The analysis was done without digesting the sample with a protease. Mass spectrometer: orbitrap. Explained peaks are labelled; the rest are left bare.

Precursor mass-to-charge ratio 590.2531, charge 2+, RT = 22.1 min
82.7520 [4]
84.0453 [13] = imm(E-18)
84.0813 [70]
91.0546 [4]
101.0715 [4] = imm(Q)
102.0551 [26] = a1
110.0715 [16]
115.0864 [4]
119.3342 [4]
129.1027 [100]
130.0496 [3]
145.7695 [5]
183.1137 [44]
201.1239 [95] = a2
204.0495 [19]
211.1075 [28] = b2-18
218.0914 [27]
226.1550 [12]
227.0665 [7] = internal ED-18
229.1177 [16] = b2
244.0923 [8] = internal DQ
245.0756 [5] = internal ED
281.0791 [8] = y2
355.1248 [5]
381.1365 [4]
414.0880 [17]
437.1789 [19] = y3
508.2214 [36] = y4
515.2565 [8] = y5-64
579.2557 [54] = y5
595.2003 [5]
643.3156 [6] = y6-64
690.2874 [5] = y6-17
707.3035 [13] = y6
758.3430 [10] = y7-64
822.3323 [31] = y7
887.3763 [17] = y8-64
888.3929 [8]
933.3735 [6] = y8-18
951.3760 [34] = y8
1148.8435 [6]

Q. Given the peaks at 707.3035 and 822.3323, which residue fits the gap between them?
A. The peaks are 115.0288 apart, matching aspartate (D) with residue mass 115.0269.

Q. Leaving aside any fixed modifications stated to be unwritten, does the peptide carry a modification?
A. Yes. Present: oxidation on M10.

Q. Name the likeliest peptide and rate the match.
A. EVEDQAARDM(ox) [0.99]

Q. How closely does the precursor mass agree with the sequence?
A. By calculation the m/z is 590.2510, which means an error of +3.6 ppm.

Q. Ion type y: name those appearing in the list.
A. y2, y3, y4, y5, y6, y7 and y8.

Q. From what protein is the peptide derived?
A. ATP-dependent RNA helicase DDX42 (DDX42, Q86XP3), residues 122 to 131.

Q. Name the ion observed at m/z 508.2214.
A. Assignment for m/z 508.2214: y4, i.e. the last 4 residues (ARDM), charge 1+.